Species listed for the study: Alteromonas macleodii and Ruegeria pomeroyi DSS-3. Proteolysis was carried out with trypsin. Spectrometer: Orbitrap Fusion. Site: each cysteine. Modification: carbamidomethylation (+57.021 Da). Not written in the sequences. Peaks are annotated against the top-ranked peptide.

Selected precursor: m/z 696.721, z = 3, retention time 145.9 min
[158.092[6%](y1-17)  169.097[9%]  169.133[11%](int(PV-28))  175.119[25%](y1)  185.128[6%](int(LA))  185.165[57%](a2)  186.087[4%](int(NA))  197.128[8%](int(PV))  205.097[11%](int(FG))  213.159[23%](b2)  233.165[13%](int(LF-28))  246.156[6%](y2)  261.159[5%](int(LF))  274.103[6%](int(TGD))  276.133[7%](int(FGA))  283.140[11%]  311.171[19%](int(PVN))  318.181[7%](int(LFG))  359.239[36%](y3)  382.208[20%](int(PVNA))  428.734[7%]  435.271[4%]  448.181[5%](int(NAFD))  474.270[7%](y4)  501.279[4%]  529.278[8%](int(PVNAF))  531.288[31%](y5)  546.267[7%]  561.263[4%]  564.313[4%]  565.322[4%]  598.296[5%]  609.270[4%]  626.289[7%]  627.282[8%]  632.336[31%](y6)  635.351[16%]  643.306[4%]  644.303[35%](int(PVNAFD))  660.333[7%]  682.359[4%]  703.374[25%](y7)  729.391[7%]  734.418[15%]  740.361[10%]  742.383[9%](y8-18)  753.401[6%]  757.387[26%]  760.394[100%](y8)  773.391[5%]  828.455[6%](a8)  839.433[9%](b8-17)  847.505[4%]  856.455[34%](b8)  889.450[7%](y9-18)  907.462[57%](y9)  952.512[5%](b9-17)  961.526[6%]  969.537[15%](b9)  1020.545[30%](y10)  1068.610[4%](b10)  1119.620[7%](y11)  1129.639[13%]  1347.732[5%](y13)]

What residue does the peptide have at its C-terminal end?
Arginine, i.e. R.

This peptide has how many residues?
Peptide length = 20 residues.

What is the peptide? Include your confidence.
1. VIPVNAFDLVLFGATGDLAR, confident

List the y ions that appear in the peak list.
y1, y2, y3, y4, y5, y6, y7, y8, y9, y10, y11 and y13.

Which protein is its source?
Glucose-6-phosphate 1-dehydrogenase (zwf-2, Q5LP19, Ruegeria pomeroyi), residues 5 to 24.

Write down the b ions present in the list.
b2, b8, b9 and b10.

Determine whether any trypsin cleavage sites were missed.
Missed sites: 0.